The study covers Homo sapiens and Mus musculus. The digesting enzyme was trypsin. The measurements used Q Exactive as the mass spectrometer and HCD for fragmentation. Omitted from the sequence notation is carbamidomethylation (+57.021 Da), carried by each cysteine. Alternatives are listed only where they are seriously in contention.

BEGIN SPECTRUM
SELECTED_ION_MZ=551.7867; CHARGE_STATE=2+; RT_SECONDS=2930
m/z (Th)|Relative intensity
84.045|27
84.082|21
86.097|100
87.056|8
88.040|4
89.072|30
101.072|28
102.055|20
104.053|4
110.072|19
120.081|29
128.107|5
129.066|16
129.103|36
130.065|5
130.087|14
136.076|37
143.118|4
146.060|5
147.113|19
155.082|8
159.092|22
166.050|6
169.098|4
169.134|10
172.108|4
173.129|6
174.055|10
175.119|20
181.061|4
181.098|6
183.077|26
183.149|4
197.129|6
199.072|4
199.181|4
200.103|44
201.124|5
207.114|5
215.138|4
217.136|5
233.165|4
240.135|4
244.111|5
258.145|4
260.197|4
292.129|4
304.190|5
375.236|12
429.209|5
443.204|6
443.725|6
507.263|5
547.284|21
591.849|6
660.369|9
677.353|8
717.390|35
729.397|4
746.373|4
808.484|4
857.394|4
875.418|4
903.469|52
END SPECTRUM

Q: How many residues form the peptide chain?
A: It has 10 residues.

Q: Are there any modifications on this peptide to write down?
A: No reportable modification.

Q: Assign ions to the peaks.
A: y1 175.119, y3 375.236, y5 547.284, y6 660.369, y7 717.390, y8 903.469, b2 200.103, b4 443.204, y8-NH3²⁺ 443.725, y9-H2O²⁺ 507.263, b2-NH3 183.077, a2 172.108, SI-CO internal 173.129, SI internal 201.124, imm. Q-NH3 84.045, imm. L/I 86.097, imm. D 88.040, imm. Q 101.072, imm. W 159.092

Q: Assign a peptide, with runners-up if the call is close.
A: AQWGIGDSIR
How sure: 99%

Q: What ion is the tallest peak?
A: m/z 86.097 represents imm. L/I, namely the immonium ion of leucine or isoleucine.

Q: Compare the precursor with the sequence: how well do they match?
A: Error in ppm: +1.9 (calculated m/z 551.7856).

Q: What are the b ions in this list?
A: b2 and b4.